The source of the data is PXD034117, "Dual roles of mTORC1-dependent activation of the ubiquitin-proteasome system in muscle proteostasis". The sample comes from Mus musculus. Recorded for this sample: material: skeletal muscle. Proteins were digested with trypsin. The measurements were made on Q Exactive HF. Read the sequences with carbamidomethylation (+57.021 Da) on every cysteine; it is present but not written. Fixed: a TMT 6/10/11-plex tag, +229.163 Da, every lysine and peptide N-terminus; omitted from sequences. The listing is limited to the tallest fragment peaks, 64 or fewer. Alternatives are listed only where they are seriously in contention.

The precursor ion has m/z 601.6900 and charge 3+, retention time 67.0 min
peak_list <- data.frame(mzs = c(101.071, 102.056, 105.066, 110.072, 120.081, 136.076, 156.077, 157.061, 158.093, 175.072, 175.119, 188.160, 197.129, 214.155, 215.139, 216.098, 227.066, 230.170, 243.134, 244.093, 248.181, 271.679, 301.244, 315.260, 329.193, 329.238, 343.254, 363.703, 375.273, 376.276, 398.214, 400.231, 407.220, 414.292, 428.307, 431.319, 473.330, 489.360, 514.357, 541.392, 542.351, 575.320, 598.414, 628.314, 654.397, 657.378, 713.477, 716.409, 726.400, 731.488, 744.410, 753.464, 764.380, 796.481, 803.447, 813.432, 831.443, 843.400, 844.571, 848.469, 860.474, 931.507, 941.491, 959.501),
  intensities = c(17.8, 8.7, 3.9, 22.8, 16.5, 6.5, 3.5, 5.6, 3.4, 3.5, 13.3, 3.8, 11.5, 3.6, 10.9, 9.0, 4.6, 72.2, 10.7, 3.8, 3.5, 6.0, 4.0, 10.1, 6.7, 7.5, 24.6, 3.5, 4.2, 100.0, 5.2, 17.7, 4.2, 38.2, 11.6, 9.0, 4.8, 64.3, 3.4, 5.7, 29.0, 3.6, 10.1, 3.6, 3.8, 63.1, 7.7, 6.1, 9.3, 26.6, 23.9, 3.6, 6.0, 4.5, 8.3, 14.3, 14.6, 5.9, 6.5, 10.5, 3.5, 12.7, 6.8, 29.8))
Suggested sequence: LAQDSSQIELLK
Reliability: very likely
Modified residues: only the fixed ones; Precursor error: -4.1 ppm; Matched intensity: 72%; Backbone bonds with an ion: 10 of 11; Source protein: Ryanodine receptor 1 (Ryr1, E9PZQ0); Location: 4006-4017; Measured neutral mass: 1802.048 Da
Peak assignments:
  376.276 y1
  489.360 y2
  731.488 y4
  844.571 y5
  343.254 b1
  414.292 b2
  542.351 b3
  657.378 b4
  744.410 b5
  831.443 b6
  959.501 b7
  713.477 y4-H2O
  726.400 b5-H2O
  813.432 b6-H2O
  941.491 b7-H2O
  315.260 a1
  514.357 a3
  803.447 a6
  931.507 a7
  157.061 internal SS-H2O
  175.072 internal SS
  215.139 internal IE-CO
  216.098 internal SQ
  243.134 internal IE
  244.093 internal QD
  101.071 imm(Q)
  102.056 imm(E)
  230.170 cleaved tag
Probable co-eluting peptide: VVIGM[Oxidation]DVAASEFYR, charge 3, m/z 601.32; its peaks: y1 175.119, b2 428.307, b3 541.392, b4 598.414, y7 843.400, b6 860.474